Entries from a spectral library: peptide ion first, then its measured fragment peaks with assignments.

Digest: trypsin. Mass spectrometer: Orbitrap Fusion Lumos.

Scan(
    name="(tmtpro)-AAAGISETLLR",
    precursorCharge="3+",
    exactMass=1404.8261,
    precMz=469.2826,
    mz=np.array([136.075, 175.119, 183.149, 207.214, 211.144, 217.082, 226.228, 226.812, 226.828, 233.128, 261.123, 267.149, 288.201, 305.214, 325.186, 344.721, 356.197, 374.208, 376.251, 379.740, 387.752, 388.253, 388.288, 447.287, 450.317, 451.320, 452.229, 502.334, 518.325, 525.296, 547.348, 548.335, 564.360, 565.362, 575.345, 576.336, 614.362, 624.367, 631.377, 677.441, 678.446, 688.432, 718.406, 745.264, 753.409, 775.499, 1155.981, 1329.448, 1382.794]),
    intensity=np.array([18, 7, 26, 2, 11, 2, 2, 9, 21, 19, 20, 4, 3, 9, 4, 3, 4, 3, 6, 3, 8, 37, 10, 9, 5, 25, 4, 9, 8, 4, 4, 10, 21, 100, 30, 4, 3, 7, 4, 12, 46, 4, 21, 4, 6, 3, 4, 2, 2]),
    ann=["", "y1", "", "", "", "", "", "", "", "", "", "", "y2", "whole tag", "", "", "", "", "b1", "", "", "", "", "b2", "", "", "", "y4", "b3", "", "a4", "", "", "", "b4", "", "", "", "y5", "", "", "b5", "y6", "", "", "", "", "", ""]
)
Estimated confidence: 0.99

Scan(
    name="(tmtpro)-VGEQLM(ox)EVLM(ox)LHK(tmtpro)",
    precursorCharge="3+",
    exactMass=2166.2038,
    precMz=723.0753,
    mz=np.array([225.005, 226.818, 226.834, 230.170, 243.108, 268.164, 275.418, 294.692, 305.214, 310.459, 337.187, 344.204, 353.209, 386.843, 388.287, 390.166, 404.282, 416.246, 417.239, 450.315, 451.319, 452.756, 461.303, 487.265, 489.766, 533.326, 564.404, 588.376, 590.345, 597.383, 598.388, 603.382, 616.361, 633.370, 634.372, 673.864, 680.741, 682.642, 696.398, 696.919, 701.462, 702.075, 705.409, 711.471, 716.462, 718.401, 745.272, 831.487, 832.465, 833.471, 881.575, 904.501, 972.520, 973.530, 991.535, 1004.129, 1043.559, 1142.638]),
    intensity=np.array([5, 100, 11, 7, 6, 6, 5, 8, 10, 5, 6, 6, 6, 5, 9, 5, 14, 12, 10, 8, 57, 11, 8, 6, 16, 7, 10, 28, 11, 13, 37, 7, 6, 7, 9, 31, 16, 5, 6, 6, 11, 21, 17, 19, 13, 17, 10, 20, 7, 13, 9, 8, 8, 19, 12, 7, 8, 10]),
    ann=["", "", "", "", "", "", "", "y2++", "whole tag", "", "", "", "", "", "", "internal-LM(ox)E", "b1", "", "", "", "y1", "", "b2", "", "", "", "", "y2", "b3", "", "", "", "", "", "", "", "", "", "", "", "y3", "", "", "", "", "b4", "", "b5", "", "", "", "", "", "", "", "", "b7-CH4SO", "b8-CH4SO"]
)
Estimated confidence: 0.99

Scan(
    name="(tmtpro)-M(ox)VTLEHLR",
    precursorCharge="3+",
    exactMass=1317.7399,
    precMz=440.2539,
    mz=np.array([175.119, 226.822, 230.166, 231.837, 232.176, 233.128, 243.420, 251.150, 263.139, 294.688, 305.215, 317.681, 326.686, 334.725, 339.210, 356.550, 356.721, 374.233, 388.252, 388.286, 408.236, 425.262, 433.275, 451.320, 452.250, 487.320, 507.272, 536.297, 551.316, 554.302, 573.366, 578.348, 589.402, 606.340, 614.383, 615.386, 617.395, 650.366, 652.369, 667.387, 711.438, 745.496, 768.435, 1144.658, 1156.019, 1289.048]),
    intensity=np.array([12, 50, 7, 4, 6, 11, 5, 5, 17, 12, 32, 5, 13, 7, 6, 5, 9, 6, 15, 6, 5, 17, 8, 53, 33, 6, 100, 5, 9, 23, 5, 7, 8, 25, 34, 40, 19, 5, 6, 21, 13, 6, 16, 4, 6, 5]),
    ann=["y1", "", "", "", "", "", "", "", "", "", "whole tag", "", "", "", "", "", "", "", "", "", "y3-NH3", "y3", "", "", "b1", "b2-CH4SO", "b6-H2O++", "y4-H2O", "b2", "y4", "", "", "", "", "", "", "", "y5-NH3", "b3", "y5", "", "", "y6", "", "", ""]
)
Estimated confidence: 0.99